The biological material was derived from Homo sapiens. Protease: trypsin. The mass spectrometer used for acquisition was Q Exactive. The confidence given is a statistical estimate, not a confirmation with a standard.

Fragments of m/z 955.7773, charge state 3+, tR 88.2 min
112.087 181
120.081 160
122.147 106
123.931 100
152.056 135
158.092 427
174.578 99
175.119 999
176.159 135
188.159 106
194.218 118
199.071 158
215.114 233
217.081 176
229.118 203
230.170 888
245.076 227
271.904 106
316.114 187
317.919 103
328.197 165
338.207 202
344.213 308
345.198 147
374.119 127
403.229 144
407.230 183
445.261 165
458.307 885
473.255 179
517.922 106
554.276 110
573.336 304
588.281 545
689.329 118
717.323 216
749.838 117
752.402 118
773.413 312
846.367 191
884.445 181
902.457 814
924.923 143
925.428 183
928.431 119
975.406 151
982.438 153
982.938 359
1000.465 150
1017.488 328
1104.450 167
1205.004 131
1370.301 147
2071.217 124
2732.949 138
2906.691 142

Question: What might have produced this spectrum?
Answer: (tmt)-NEDEEEEEEEK(tmt)DEAEDLLGR, probability 99%

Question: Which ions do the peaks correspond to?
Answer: 175.12 [y1], 458.31 [y4], 573.34 [y5], 773.41 [y7], 902.46 [y8], 1017.49 [y9], 752.40 [y11++], 344.21 [b1], 473.26 [b2], 588.28 [b3], 717.32 [b4], 846.37 [b5], 975.41 [b6], 1104.45 [b7], 924.92 [b11++], 982.44 [b12++], 158.09 [y1-NH3], 215.11 [y2-NH3], 328.20 [y3-NH3], 884.45 [y8-H2O], 1000.47 [y9-NH3], 445.26 [a2], 689.33 [a4], 217.08 [int ED-CO], 229.12 [int DL], 245.08 [int ED], 316.11 [int DEA], 374.12 [int EDE], 112.09 [R-NH3 immonium], 230.17 [tag ion], 925.43 [b11++ 13C]